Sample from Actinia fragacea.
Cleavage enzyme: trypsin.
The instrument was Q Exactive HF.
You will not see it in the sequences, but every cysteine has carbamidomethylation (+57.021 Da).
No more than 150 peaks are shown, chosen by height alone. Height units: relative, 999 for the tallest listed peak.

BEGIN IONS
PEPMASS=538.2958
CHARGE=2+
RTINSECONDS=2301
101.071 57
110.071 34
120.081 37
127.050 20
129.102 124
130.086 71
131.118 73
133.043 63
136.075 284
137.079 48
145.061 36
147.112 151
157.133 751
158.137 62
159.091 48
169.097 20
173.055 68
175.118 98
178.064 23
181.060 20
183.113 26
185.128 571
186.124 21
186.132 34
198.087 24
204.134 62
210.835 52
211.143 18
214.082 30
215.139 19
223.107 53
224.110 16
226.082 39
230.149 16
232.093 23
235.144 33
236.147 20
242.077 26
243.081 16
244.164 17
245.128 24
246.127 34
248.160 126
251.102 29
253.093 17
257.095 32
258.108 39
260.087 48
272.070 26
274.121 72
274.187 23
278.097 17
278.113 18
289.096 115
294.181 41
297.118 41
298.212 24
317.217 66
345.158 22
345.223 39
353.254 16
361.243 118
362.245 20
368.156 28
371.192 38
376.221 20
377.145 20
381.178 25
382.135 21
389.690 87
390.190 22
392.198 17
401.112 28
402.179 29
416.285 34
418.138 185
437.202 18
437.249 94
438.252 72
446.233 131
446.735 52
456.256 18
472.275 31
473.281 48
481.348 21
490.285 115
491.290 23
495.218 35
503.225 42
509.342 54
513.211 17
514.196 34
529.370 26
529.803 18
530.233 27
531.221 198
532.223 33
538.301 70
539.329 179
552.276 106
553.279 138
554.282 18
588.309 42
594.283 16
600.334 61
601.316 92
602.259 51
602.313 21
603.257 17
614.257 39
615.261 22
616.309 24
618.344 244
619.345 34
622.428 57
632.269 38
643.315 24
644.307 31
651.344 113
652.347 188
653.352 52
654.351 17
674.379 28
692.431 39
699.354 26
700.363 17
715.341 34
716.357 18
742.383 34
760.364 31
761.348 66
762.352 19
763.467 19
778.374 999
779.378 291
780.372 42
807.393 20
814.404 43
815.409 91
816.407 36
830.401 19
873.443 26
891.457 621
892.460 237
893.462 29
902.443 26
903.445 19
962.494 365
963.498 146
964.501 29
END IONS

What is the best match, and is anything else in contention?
{"LAICQELTK": 0.99}

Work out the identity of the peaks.
101.071 -> immonium Q, 129.102 -> y1-H2O, 130.086 -> y1-NH3, 133.043 -> immonium C(cam), 147.112 -> y1, 157.133 -> a2, 158.137 -> a2 M+1, 185.128 -> b2, 186.132 -> b2 M+1, 215.139 -> LT internal, 230.149 -> y2-H2O, 246.127 -> IC-CO internal, 248.160 -> y2, 258.108 -> QE internal, 274.121 -> IC internal, 289.096 -> CQ internal, 298.212 -> b3, 345.158 -> AIC internal, 361.243 -> y3, 362.245 -> y3 M+1, 371.192 -> QEL internal, 381.178 -> y6-NH3(2+), 389.690 -> y6(2+), 390.190 -> y6(2+) M+1, 402.179 -> ICQ internal, 418.138 -> CQE internal, 446.233 -> y7(2+), 446.735 -> y7(2+) M+1, 472.275 -> y4-H2O, 490.285 -> y4, 491.290 -> y4 M+1, 531.221 -> ICQE internal, 532.223 -> ICQE internal M+1, 600.334 -> y5-H2O, 601.316 -> y5-NH3, 618.344 -> y5, 619.345 -> y5 M+1, 715.341 -> b6, 760.364 -> y6-H2O, 761.348 -> y6-NH3, 762.352 -> y6-NH3 M+1, 778.374 -> y6, 779.378 -> y6 M+1, 873.443 -> y7-H2O, 891.457 -> y7, 892.460 -> y7 M+1, 893.462 -> y7 M+2, 962.494 -> y8, 963.498 -> y8 M+1, 964.501 -> y8 M+2
Likely co-fragmented peptide: KGPLIIYNQDQGIR, charge 3, m/z 538.97; its peaks: 175.118 -> y1, 186.124 -> b2, 345.223 -> y3, 473.281 -> y4, 509.342 -> b5, 588.309 -> y5, 622.428 -> b6